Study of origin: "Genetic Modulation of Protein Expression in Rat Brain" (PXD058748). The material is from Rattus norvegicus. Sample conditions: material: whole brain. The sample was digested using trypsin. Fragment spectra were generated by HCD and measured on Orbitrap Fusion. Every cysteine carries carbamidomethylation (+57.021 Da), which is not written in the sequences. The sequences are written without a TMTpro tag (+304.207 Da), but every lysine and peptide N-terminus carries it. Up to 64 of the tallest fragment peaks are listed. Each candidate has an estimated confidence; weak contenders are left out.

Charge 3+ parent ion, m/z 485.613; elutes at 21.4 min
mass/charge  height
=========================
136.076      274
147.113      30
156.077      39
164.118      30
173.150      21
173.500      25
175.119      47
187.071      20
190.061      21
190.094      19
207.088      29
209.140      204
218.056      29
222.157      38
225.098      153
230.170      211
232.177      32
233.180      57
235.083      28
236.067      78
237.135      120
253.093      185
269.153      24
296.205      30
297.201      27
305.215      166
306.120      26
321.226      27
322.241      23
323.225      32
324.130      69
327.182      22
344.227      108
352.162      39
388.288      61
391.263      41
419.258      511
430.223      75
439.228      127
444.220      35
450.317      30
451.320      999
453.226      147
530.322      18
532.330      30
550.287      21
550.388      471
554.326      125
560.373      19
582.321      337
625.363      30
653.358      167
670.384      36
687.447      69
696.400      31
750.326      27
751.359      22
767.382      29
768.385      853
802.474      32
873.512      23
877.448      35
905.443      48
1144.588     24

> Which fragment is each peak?
451.32 = y(1), 550.39 = y(2), 687.45 = y(3), 344.23 = y(3)++, 802.47 = y(4), 873.51 = y(5), 419.26 = b(1), 582.32 = b(2), 653.36 = b(3), 768.39 = b(4), 905.44 = b(5), 453.23 = b(5)++, 751.36 = b(4)-NH3, 444.22 = b(5)-H2O++, 391.26 = a(1), 554.33 = a(2), 625.36 = a(3), 877.45 = a(5), 187.07 = AD internal, 209.14 = HV-CO internal, 225.10 = DH-CO internal, 237.14 = HV internal, 253.09 = DH internal, 324.13 = ADH internal, 352.16 = DHV internal, 136.08 = Imm-Y, 305.22 = whole tag

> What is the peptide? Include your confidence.
NYADHVK, confident, 99%

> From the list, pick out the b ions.
b1, b2, b3, b4 and b5.

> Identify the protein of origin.
Oxaloacetate tautomerase FAHD1, mitochondrial (Fahd1, Q6AYQ8), residues 23 to 29.

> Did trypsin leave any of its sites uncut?
None.

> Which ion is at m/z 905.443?
That's b(5) at m/z 905.443, in other words the first 5 residues (NYADH), charge 1+.